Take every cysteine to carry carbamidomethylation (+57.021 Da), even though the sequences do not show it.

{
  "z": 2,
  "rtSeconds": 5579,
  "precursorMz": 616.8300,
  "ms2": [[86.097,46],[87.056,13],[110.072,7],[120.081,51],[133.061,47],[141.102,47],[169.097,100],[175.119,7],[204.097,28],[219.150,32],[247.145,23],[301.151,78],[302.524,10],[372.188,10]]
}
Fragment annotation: 133.06 (y(1)) | 204.10 (y(2)) | 301.15 (y(3)) | 372.19 (y(4)) | 247.15 (b(2)) | 219.15 (a(2)) | 141.10 (int(AP-CO)) | 169.10 (int(AP)) | 86.10 (immonium L/I) | 87.06 (immonium N) | 120.08 (immonium F)
Proposed peptide: FVIDTATLAPAN
Confidence: good
Not ruled out: none found
Modifications: none
Molecular formula: C56H89N13O18
Mass error: +0.5 ppm
Intensity explained: 95%
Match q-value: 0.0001
Precursor neutral mass: 1231.645 Da

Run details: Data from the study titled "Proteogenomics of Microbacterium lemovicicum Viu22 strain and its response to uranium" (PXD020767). The sample was sourced from Microbacterium sp. LEw-1055. Experimental condition: strain: Viu22. The proteins had been digested by trypsin. Instrument: Q Exactive HF.